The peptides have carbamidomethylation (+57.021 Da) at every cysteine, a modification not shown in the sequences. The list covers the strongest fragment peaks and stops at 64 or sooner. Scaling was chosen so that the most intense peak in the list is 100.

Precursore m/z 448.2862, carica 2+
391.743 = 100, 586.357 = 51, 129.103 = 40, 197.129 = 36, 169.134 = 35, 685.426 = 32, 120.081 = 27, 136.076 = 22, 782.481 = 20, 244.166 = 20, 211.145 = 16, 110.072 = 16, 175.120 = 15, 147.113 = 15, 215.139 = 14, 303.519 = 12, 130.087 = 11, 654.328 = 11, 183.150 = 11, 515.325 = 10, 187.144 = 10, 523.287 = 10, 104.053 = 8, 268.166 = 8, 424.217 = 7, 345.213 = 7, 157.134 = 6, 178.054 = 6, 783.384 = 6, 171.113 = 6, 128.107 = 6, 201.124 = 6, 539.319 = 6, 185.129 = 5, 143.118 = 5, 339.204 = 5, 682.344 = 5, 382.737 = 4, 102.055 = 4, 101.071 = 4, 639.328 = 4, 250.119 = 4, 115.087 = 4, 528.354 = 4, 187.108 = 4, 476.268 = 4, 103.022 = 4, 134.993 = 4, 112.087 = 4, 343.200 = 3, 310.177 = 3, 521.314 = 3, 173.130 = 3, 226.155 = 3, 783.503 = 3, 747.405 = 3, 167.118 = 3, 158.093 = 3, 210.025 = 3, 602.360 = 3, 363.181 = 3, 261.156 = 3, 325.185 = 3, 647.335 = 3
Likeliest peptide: IPVAAVTPK [very strong, 99%]
Modified residues: none; Error: +4.5 ppm; Explained intensity: 63%; Cleavages seen: 7 of 8; Measured neutral mass: 894.558 Da
Fragment matches: 129.103 is y1-H2O; 130.087 is y1-NH3; 143.118 is int(VA-CO); 147.113 is y1; 169.134 is int(PV-CO); 171.113 is int(VA); 173.130 is int(VT-CO); 183.150 is a2; 197.129 is int(PV); 201.124 is int(VT); 211.145 is b2; 226.155 is y2-H2O; 244.166 is y2; 268.166 is int(PVA); 339.204 is int(PVAA); 343.200 is int(AAVT); 345.213 is y3; 382.737 is y8-H2O 2+; 391.743 is y8 2+; 515.325 is y5; 539.319 is int(PVAAVT); 586.357 is y6; 685.426 is y7; 782.481 is y8

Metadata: Organism: Cohnella sp. Culture supernatants in LDS buffer, short NuPAGE run, in-gel trypsin digestion; nanoLC C18 110 min gradient on Q Exactive HF-X, positive DDA HCD; MaxQuant LFQ. Sample details: strain: 56 VKM B-36720; genome: JAZDQE000000000; material: culture supernatant (secretome); extract: in-gel tryptic digest. Peptides were produced with trypsin as the protease. The technique used to fragment the peptides was HCD.